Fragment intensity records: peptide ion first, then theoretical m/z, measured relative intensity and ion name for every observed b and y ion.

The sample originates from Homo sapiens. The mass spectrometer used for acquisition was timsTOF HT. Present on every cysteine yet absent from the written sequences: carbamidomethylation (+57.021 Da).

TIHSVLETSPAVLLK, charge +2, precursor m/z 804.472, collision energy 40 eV
352.198|40 "b3"
373.281|100 "y3"
439.230|48 "b4"
538.298|58 "b5"
640.439|38 "y6"
651.382|39 "b6"
780.425|51 "b7"
828.519|30 "y8"
881.473|20 "b8"
957.562|42 "y9"
1070.646|36 "y10"
1136.595|19 "b11"
1169.714|28 "y11"
1235.663|31 "b12"
1256.746|34 "y12"
1393.805|24 "y13"

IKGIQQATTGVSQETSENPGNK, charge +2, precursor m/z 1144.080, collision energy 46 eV
415.230|71 "y4"
739.446|75 "b7"
745.348|97 "y7"
1097.631|100 "b11"
1190.528|98 "y11"

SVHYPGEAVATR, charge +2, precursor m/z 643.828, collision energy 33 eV
324.167|20 "b3"
487.230|100 "b4"
703.373|19 "y7"
770.347|29 "b7"
800.426|23 "y8"
963.489|38 "y9"
1100.548|20 "y10"

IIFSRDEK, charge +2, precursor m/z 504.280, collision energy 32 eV
391.182|14 "y3"
547.283|27 "y4"
634.315|14 "y5"
732.404|61 "b6"
781.384|100 "y6"
894.468|37 "y7"

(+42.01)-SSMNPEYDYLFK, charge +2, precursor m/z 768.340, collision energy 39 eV
294.181|100 "y2"
348.122|85 "b3"
407.265|80 "y3"
462.165|72 "b4"
570.329|54 "y4"
685.356|26 "y5"
848.419|56 "y6"
851.324|80 "b7"
977.461|25 "y7"
1074.514|53 "y8"
1188.557|28 "y9"

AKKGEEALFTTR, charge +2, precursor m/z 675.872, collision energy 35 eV
377.214|100 "y3"
385.256|47 "b4"
514.298|47 "b5"
643.341|53 "b6"
708.404|59 "y6"
714.378|70 "b7"
827.462|75 "b8"
837.446|36 "y7"
966.489|95 "y8"
1023.511|48 "y9"
1075.578|33 "b10"
1151.605|45 "y10"

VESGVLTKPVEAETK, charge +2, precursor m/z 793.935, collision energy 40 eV
373.172|37 "b4"
472.240|100 "b5"
577.283|31 "y5"
686.372|59 "b7"
773.404|25 "y7"
814.467|31 "b8"
901.499|43 "y8"
1002.547|63 "y9"
1115.631|34 "y10"
1139.631|29 "b11"
1339.710|18 "b13"

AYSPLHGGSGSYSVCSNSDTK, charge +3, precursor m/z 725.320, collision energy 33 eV
235.108|59 "b2"
322.140|62 "b3"
363.187|32 "y3"
406.166|41 "y7 2+"
455.700|76 "y8 2+"
464.220|93 "b10 2+"
499.216|52 "y9 2+"
564.262|52 "y5"
580.748|60 "y10 2+"
589.267|39 "b12 2+"
624.264|47 "y11 2+"
632.783|43 "b13 2+"
651.294|17 "y6"
652.775|44 "y12 2+"
669.336|19 "b6"
682.318|100 "b14 2+"
811.325|44 "y7"
910.393|52 "y8"
926.910|47 "y18 2+"
927.432|28 "b10"
963.900|24 "b19 2+"
970.426|33 "y19 2+"
997.425|18 "y9"
1014.464|32 "b11"
1247.521|21 "y11"
1264.559|20 "b13"
1363.628|19 "b14"